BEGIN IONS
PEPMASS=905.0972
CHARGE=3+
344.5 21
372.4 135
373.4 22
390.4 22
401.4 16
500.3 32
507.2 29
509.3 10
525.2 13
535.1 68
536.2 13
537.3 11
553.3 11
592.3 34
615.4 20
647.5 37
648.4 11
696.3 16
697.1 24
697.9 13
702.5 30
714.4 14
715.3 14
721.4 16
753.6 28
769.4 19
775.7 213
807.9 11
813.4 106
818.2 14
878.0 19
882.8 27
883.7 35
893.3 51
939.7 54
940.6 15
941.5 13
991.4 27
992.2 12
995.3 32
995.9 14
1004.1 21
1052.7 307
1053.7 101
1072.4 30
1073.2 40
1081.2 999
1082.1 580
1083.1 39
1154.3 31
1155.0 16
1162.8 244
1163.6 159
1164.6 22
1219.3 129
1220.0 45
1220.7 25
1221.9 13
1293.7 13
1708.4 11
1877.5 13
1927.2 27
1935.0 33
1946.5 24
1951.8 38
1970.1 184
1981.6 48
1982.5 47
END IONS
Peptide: EM[Oxidation]LYGPENEELVNHTNLVDVEPR - confident, 99%
Formula: C116H181N31O42S
Monoisotopic mass: 2712.2701 Da
Error: -0.1 ppm
Cleavages seen: 12 of 22
Neutral mass: 2712.270 Da
Residues the ladder does not order: E1-M2, N13-V18, V20-R23
Assigned peaks:
ion	m/z
y4	500.3
b4-H2O	535.1
b4-H2O iso1	536.2
b4	553.3
b5-H2O	592.3
y5	615.4
y11++	647.5
y12++	697.1
y13++	753.6
y20+++	775.7
y21+++	813.4
y15++	882.8
y16++	939.7
b17-H2O++	991.4
y17++	1004.1
y18++	1052.7
y19++	1081.2
y20++	1162.8
y21++	1219.3
y11	1293.7

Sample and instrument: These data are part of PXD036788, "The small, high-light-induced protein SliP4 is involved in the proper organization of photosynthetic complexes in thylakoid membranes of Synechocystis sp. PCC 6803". The biological source of the sample is Synechocystis sp. PCC 6803. The proteins underwent trypsin digestion. Note that the instrument was LTQ Orbitrap Velos. Fragment m/z values are accurate only to about 0.5.